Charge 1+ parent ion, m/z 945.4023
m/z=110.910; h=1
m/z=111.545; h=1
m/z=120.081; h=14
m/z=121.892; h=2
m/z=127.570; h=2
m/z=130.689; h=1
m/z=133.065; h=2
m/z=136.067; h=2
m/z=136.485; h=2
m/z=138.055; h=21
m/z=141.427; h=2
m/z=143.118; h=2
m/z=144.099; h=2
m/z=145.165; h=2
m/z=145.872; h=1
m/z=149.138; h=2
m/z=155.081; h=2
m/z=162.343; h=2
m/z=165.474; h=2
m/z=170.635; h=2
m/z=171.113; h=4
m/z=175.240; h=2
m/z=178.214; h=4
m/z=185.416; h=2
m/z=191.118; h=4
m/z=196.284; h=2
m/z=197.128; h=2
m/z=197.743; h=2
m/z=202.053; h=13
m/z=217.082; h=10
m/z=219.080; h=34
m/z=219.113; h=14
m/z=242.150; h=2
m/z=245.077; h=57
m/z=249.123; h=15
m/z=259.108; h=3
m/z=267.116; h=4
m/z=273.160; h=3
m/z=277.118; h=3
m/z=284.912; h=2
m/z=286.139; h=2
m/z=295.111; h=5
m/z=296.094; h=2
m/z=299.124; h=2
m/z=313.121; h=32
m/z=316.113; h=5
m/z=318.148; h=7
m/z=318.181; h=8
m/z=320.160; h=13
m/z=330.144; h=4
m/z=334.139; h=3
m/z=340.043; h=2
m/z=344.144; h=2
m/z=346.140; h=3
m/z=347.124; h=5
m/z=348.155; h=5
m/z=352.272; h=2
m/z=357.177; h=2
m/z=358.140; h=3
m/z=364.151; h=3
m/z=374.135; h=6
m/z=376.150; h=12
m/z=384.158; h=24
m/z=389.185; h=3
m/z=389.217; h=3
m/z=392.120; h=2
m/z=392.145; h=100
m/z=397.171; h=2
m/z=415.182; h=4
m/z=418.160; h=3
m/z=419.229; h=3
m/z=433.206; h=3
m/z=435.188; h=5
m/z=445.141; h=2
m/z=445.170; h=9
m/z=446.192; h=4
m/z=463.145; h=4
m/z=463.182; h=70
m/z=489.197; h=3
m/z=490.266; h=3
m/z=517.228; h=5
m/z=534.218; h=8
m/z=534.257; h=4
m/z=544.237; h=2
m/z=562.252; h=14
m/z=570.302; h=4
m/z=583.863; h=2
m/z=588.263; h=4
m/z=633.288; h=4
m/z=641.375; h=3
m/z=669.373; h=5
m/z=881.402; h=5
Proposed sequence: DEFAVAM(ox)F
Confidence in the match: firm
Lower-ranked matches: none
Chemical formula: C43H60N8O14S; Calculated monoisotopic mass: 944.3950 Da; Explained intensity: 72%; Cleavages seen: 5 of 7; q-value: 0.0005; Protein match: Epidermal growth factor receptor substrate 15 (EPS15, P42566); Residues: 183-190; Taxon: Homo sapiens; Residues whose order the peaks leave open: D1-E2, M7-F8
Peaks accounted for: immonium F (120.08) | AV-CO internal (143.12) | AV internal (171.11) | FA-CO internal (191.12) | a2+ (217.08) | AM(ox) internal (219.08) | FA internal (219.11) | AVA internal (242.15) | b2+ (245.08) | y2-CH4SO+ (249.12) | EF-H2O internal (259.11) | EF internal (277.12) | y2-H2O+ (295.11) | y2+ (313.12) | VAM(ox) internal (318.15) | FAV internal (318.18) | y3-CH4SO+ (320.16) | EFA-H2O internal (330.14) | EFA internal (348.16) | a3+ (364.15) | y3+ (384.16) | AVAM(ox) internal (389.19) | FAVA internal (389.22) | b3+ (392.15) | y4-CH4SO+ (419.23) | a4+ (435.19) | b4-H2O+ (445.17) | b4+ (463.18) | y5-CH4SO+ (490.27) | a5+ (534.26) | b5-H2O+ (544.24) | b5+ (562.25) | b6+ (633.29) | parent-CH4SO+ (881.40)

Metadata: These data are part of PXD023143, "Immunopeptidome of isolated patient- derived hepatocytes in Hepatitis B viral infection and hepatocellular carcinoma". Sample organism: Homo sapiens. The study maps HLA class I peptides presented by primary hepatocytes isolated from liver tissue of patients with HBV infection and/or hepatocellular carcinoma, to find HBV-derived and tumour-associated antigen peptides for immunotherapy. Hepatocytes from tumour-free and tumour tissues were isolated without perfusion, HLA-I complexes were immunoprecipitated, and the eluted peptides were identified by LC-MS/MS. Sample conditions: extract: HLA-I bound peptides (immunoprecipitation). Enzyme field: none; sample not digested. Mass spectrometer Orbitrap Fusion Lumos, fragmentation HCD.